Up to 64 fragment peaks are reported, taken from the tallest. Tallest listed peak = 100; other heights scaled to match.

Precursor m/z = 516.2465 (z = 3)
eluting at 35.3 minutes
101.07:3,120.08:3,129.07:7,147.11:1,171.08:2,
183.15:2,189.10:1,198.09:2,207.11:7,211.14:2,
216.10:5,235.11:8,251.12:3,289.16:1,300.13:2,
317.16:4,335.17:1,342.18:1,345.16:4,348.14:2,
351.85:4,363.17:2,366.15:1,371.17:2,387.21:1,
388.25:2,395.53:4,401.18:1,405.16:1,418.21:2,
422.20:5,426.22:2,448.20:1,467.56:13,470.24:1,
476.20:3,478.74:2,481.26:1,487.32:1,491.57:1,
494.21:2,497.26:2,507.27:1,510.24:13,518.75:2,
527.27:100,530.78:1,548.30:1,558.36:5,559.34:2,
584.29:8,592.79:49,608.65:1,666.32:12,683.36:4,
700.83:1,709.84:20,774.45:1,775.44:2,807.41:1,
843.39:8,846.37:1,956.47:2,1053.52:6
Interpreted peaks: 101.07 a(2), 120.08 immonium F, 129.07 b(2), 183.15 internal PL-CO, 198.09 b(3)-H2O, 207.11 internal SF-CO, 211.14 internal PL, 216.10 b(3), 235.11 internal SF, 289.16 y(2), 335.17 a(4), 342.18 y(6) 2+, 345.16 b(4)-H2O, 348.14 internal SFM-H2O, 363.17 b(4), 366.15 internal SFM, 371.17 internal PLC[+57.0215], 422.20 y(7) 2+, 426.22 y(3), 470.24 internal PLC[+57.0215]V, 476.20 b(5)-H2O, 478.74 y(8) 2+, 494.21 b(5), 497.26 y(4), 510.24 parent-H2O 3+, 518.75 y(9)-NH3 2+, 527.27 y(9) 2+, 584.29 y(5), 592.79 y(10) 2+, 666.32 y(11) 2+, 683.36 y(6), 700.83 y(12)-H2O 2+, 709.84 y(12) 2+, 843.39 y(7), 846.37 b(8)-H2O, 956.47 y(8), 1053.52 y(9)
Putative peptide: GASFMPLC[+57.0215]VSAHNR
Est. probability: 99%
Modifications: carbamidomethylation on C8 | Formula: C65H103N21O19S2 | Calculated mass: 1545.7181 Da | Bond coverage: 11 of 13 | Observed mass: 1545.718 Da

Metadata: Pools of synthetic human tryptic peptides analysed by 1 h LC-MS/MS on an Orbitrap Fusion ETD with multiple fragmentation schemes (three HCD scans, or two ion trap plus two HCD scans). The fragmentation method was HCD. Origin: chemical peptide synthesis.